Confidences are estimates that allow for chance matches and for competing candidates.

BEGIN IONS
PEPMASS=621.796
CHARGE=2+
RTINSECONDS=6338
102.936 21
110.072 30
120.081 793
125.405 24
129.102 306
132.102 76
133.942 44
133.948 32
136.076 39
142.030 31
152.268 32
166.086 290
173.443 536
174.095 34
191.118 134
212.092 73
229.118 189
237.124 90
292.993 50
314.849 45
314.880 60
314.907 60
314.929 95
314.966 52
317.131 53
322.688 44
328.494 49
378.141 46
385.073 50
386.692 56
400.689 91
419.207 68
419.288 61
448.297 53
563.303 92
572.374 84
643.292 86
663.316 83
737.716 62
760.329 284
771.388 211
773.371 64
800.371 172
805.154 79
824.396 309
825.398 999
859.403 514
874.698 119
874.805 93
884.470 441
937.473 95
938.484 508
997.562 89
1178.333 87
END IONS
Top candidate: KEMNADAVFAF
Reliability: 90%
PTMs: none | Matched intensity: 24% | Backbone bonds with an ion: 4 of 10 | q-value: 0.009 | Protein: Bifunctional 3'-phosphoadenosine 5'-phosphosulfate synthase 2 (PAPSS2, O95340) | Residues: 398-408 | Protein's organism: Homo sapiens | Neutral mass: 1241.577 Da | Residues whose order the peaks leave open: K1-A7
Annotation:
| m/z | ion |
|---|---|
| 166.086 | y1 |
| 237.124 | y2 |
| 760.329 | b7 |
| 859.403 | b8 |
| 120.081 | F immonium |

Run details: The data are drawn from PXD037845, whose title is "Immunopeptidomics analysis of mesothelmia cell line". Organism of origin: Homo sapiens. No protease step here; the peptides were measured undigested. The mass spectrometer used for acquisition was Orbitrap Fusion.